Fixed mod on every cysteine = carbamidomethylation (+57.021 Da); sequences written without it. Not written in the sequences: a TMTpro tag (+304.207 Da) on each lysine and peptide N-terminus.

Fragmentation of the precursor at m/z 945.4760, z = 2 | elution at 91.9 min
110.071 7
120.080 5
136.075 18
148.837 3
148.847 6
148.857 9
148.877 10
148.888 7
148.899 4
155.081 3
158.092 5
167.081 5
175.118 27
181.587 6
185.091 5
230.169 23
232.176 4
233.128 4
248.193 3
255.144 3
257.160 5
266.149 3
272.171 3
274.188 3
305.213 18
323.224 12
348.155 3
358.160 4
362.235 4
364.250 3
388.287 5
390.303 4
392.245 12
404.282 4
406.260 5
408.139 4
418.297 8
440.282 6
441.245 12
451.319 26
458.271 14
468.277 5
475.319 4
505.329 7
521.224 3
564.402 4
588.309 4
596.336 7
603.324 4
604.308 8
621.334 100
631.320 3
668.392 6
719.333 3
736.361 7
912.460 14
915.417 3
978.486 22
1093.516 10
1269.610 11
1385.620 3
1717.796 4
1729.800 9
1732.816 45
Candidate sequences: {"SLYEDLEDYPSVR": "99%"}
Elemental formula: C78[13C]7H129N17[15N]2O29 | Error: -0.2 ppm | Cleavages seen: 10 of 12 | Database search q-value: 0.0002 | Protein match: von Hippel-Lindau disease tumor suppressor (Vhl, P40338) | Location: 149-161 | Taxon: Mus musculus
Matched peaks: immonium Y 136.075, y1-NH3+ 158.092, internal-PS-H2O 167.081, y1+ 175.118, internal-PS 185.091, y2-NH3+ 257.160, y2+ 274.188, intact tag 305.213, internal-YPS 348.155, internal-EDL 358.160, a1+ 364.250, b1+ 392.245, internal-YED 408.139, y4-NH3+ 441.245, y4+ 458.271, b2+ 505.329, internal-LYED 521.224, y5-H2O+ 603.324, y5-NH3+ 604.308, y5+ 621.334, b3+ 668.392, y6-NH3+ 719.333, y6+ 736.361, b5+ 912.460, y8+ 978.486, y9+ 1093.516, b8+ 1269.610, y11+ 1385.620

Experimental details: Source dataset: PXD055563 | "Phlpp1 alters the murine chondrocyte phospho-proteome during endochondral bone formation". Source species: Mus musculus. Experimental condition: material: chondrocytes; extract: total protein (unenriched); fraction: 03. Proteolysis: trypsin. Spectra from Orbitrap Fusion Lumos.